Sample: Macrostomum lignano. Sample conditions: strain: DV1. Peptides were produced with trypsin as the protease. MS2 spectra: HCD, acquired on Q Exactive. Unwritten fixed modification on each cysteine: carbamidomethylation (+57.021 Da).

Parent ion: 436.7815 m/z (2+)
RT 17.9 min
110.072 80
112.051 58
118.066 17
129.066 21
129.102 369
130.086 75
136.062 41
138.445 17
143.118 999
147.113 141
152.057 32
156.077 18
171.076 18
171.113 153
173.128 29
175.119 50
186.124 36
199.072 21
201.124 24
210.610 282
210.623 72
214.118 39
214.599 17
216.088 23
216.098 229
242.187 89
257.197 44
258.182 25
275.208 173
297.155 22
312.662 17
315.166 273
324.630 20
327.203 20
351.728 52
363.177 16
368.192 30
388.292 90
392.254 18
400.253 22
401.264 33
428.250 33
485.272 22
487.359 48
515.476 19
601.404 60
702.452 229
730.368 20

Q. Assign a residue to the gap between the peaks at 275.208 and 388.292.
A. A gap of 113.084 fits leucine or isoleucine (L/I), residue mass 113.084.

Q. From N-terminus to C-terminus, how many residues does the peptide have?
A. 8 residues.

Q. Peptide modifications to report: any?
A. No modification to report.

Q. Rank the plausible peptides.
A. AVTNVIKK, probability 0.99

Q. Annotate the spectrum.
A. 143.118 = a2, 129.102 = y1-H2O, 315.166 = internal VTN, 216.098 = internal TN, 702.452 = y6, 275.208 = y2, 171.113 = b2, 147.113 = y1, 388.292 = y3, 242.187 = internal IK, 130.086 = y1-NH3, 601.404 = y5, 351.728 = y6++, 487.359 = y4, 257.197 = y2-H2O, 214.118 = internal NV, 186.124 = internal NV-CO, 401.264 = y7++, 428.250 = internal TNVI, 368.192 = b4-H2O, 173.128 = internal VT-CO, 258.182 = y2-NH3, 201.124 = internal VT, 485.272 = b5, 297.155 = internal VTN-H2O, 327.203 = internal NVI, 392.254 = y7-H2O++